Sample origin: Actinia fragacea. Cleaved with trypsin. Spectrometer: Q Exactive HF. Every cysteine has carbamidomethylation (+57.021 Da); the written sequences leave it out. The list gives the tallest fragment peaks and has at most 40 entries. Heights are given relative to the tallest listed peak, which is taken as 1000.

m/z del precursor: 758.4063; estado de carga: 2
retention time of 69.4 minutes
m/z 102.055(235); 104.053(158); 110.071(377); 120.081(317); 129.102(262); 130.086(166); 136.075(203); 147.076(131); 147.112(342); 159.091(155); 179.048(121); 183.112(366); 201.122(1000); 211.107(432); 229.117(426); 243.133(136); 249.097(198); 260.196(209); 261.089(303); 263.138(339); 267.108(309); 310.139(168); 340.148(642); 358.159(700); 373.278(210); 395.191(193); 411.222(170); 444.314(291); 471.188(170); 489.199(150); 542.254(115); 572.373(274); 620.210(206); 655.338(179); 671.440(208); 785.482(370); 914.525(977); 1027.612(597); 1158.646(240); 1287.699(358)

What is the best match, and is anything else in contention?
EVEMIENVQALLK
Estimated confidence: very strong
Also possible: -

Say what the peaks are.
a1 102.055, immonium M 104.053, y1-H2O 129.102, y1-NH3 130.086, y1 147.112, a2 201.122, b2-H2O 211.107, b2 229.117, internal IE 243.133, y2 260.196, internal EM 261.089, b3-H2O 340.148, b3 358.159, y3 373.278, y4 444.314, b4-H2O 471.188, b4 489.199, y5 572.373, y6 671.440, y7 785.482, y8 914.525, y9 1027.612, y10 1158.646, y11 1287.699

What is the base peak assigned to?
m/z: 201.122 | Ion: a2 | Description: the first 2 residues (EV), charge 1+, minus CO

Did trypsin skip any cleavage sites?
There are none.

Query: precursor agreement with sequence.
Referenced to the computed m/z of 758.4080, the error is -2.2 ppm.

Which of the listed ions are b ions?
b2, b3 and b4.